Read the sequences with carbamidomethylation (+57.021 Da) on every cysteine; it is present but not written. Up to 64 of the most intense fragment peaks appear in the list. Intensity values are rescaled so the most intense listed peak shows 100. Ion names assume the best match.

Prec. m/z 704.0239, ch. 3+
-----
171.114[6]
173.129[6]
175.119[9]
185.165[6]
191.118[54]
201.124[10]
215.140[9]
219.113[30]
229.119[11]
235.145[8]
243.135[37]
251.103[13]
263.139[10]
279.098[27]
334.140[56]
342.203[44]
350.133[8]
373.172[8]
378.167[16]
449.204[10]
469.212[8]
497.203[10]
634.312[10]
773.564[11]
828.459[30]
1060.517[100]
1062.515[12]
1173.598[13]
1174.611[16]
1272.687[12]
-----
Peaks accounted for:
634.312,y5
1060.517,y9
1173.598,y10
1272.687,y11
219.113,b2
334.140,b3
497.203,b4
373.172,y3-18
191.118,a2
469.212,a4
201.124,int. EV-28
215.140,int. IE-28
229.119,int. EV
235.145,int. YV-28
243.135,int. IE
251.103,int. DY-28
263.139,int. YV
279.098,int. DY
342.203,int. VIE
350.133,int. ADY
378.167,int. DYV
449.204,int. ADYV
1174.611,y10 isotope
Possible identities:
- FADYVIEVLPTDLDKEDK (confidence 90%)
PTMs: none
Elemental formula: C96H148N20O33
Mass error: -0.9 ppm
Matched intensity: 87%
Cleavages seen: 7 of 17
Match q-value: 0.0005
Protein: Phosphoribulokinase (PRK1, B8BZ40)

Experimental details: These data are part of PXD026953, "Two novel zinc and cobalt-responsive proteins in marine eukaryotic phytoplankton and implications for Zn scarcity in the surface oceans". Recorded for this sample: organism: Thalassiosira pseudonana; strain: CCMP1335; material: whole cells; treatment: cobalt added (no zinc); time: log phase; medium: EDTA-buffered trace metal seawater medium. The proteins had been digested by trypsin. The spectra were recorded on Q Exactive.